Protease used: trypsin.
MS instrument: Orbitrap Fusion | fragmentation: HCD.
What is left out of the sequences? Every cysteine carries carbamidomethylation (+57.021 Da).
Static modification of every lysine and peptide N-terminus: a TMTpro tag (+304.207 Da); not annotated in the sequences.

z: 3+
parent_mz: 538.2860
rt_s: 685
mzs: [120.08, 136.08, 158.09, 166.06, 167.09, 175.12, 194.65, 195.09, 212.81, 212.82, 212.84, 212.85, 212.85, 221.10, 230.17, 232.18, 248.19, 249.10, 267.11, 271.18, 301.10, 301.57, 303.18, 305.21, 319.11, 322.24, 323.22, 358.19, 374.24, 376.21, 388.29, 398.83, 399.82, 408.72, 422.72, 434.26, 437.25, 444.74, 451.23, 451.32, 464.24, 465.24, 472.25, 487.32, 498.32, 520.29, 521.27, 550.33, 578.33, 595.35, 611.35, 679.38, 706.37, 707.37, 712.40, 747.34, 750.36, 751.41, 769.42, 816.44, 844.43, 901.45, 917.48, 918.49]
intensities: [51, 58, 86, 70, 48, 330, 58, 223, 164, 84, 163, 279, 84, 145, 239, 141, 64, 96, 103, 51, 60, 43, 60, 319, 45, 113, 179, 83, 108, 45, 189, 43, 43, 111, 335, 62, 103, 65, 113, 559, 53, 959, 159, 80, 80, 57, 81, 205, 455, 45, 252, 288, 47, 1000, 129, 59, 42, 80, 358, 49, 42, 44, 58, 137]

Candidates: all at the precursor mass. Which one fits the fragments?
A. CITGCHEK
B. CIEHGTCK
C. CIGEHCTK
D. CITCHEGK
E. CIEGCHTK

B, sequence CIEHGTCK.

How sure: very strong
Assigned peaks:
internal-HG-CO: 167.09
internal-HG: 195.09
internal-EH-H2O: 249.10
internal-EH: 267.11
internal-GTC-H2O: 301.10
intact tag: 305.21
internal-GTC: 319.11
y_4-H2O^2: 376.21
b_4^2: 422.72
a_1: 437.25
y_5-H2O^2: 444.74
b_5^2: 451.23
y_1: 451.32
b_1: 465.24
a_2: 550.33
b_2: 578.33
y_2: 611.35
a_3: 679.38
b_3: 707.37
y_3: 712.40
y_4-H2O: 751.41
y_4: 769.42
a_4: 816.44
b_4: 844.43
b_5: 901.45